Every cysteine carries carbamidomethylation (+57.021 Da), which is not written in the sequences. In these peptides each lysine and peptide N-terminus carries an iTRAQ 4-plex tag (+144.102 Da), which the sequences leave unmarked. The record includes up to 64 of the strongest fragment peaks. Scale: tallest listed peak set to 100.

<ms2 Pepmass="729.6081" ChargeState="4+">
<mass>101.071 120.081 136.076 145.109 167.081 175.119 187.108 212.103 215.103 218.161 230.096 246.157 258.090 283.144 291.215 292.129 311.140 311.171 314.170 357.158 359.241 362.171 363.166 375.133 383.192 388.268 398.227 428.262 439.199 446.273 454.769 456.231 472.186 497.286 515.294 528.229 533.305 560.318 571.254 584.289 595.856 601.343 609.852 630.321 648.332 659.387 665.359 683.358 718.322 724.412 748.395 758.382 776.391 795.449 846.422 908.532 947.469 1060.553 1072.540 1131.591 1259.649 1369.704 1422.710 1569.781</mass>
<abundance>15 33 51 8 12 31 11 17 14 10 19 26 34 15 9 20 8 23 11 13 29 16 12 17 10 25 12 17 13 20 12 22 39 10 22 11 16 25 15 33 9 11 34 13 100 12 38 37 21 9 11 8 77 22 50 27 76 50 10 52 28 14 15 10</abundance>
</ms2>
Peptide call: TISSDQPCVDVFYQALTYVQSGHR - confident
Formula: C125[13C]3H195N34[15N]O41S
Precursor error: -0.3 ppm
Share of listed intensity explained: 76%
Bond coverage: 17 of 23
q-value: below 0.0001
Observed mass: 2914.403 Da
Ions assigned:
| m/z | ion |
|---|---|
| 101.071 | imm. Q |
| 120.081 | imm. F |
| 136.076 | imm. Y |
| 145.109 | whole tag |
| 175.119 | y1 |
| 187.108 | int(VD-CO) |
| 215.103 | int(VD) |
| 218.161 | a1 |
| 230.096 | int(PC-CO) |
| 246.157 | b1 |
| 258.090 | int(PC) |
| 283.144 | int(FY-CO) |
| 292.129 | int(YQ) |
| 311.140 | int(FY) |
| 314.170 | int(VDV) |
| 357.158 | int(PCV) |
| 359.241 | b2 |
| 362.171 | int(DVF) |
| 363.166 | int(YQA) |
| 375.133 | int(CVD) |
| 428.262 | b3-H2O |
| 439.199 | int(FYQ) |
| 446.273 | b3 |
| 456.231 | y4 |
| 472.186 | int(PCVD) |
| 515.294 | b4-H2O |
| 533.305 | b4 |
| 571.254 | int(PCVDV) |
| 584.289 | y5 |
| 648.332 | b5 |
| 683.358 | y6 |
| 718.322 | int(PCVDVF) |
| 748.395 | a6 |
| 758.382 | b6-H2O |
| 776.391 | b6 |
| 846.422 | y7 |
| 947.469 | y8 |
| 1060.553 | y9 |
| 1131.591 | y10 |
| 1259.649 | y11 |
| 1422.710 | y12 |
| 1569.781 | y13 |

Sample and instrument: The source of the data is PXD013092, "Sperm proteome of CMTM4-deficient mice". The material is from Mus musculus. Recorded for this sample: material: sperm; itraq mix: Cmtm4 knockout and wild type. The peptides result from digestion with trypsin. MS instrument: Q Exactive.